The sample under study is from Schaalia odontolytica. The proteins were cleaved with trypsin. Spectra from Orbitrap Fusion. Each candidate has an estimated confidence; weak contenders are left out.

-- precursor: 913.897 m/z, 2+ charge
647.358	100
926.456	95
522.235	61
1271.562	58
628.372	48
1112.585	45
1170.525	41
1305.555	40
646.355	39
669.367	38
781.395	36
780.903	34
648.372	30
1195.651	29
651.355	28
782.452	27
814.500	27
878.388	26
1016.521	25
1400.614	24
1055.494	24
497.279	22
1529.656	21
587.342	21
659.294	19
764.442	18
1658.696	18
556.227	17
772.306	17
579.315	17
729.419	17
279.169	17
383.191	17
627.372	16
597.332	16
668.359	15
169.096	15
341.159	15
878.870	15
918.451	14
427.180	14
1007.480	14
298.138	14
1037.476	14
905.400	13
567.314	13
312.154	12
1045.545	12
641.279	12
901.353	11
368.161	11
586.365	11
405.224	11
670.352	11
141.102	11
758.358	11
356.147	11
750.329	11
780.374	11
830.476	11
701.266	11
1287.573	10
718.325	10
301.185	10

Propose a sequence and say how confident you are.
APEEETDEPAVHPGWY
Posterior probability: 99%
Alternative assignments: nothing close

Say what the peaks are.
{"a2": 141.10, "b2": 169.10, "b3": 298.14, "int. PGW": 341.16, "int. PEE": 356.15, "y2": 368.16, "int. PAVH": 405.22, "b4": 427.18, "y4": 522.24, "b5": 556.23, "y5": 659.29, "int. PEEETD": 701.27, "y6": 758.36, "b7": 772.31, "y15++": 878.39, "b8": 901.35, "precursor-NH3++": 905.40, "y8": 926.46, "y9-H2O": 1037.48, "y9": 1055.49, "y10": 1170.53, "y11": 1271.56, "b12-H2O": 1287.57, "b12": 1305.56, "y12": 1400.61, "y13": 1529.66, "y14": 1658.70}

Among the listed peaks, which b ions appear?
b2, b3, b4, b5, b7, b8 and b12.

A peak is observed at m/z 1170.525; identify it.
m/z: 1170.525 | Ion: y10 | Description: the last 10 residues (DEPAVHPGWY), charge 1+

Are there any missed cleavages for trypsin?
None were missed.

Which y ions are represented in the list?
y2, y4, y5, y6, y8, y9, y10, y11, y12, y13, y14 and y15.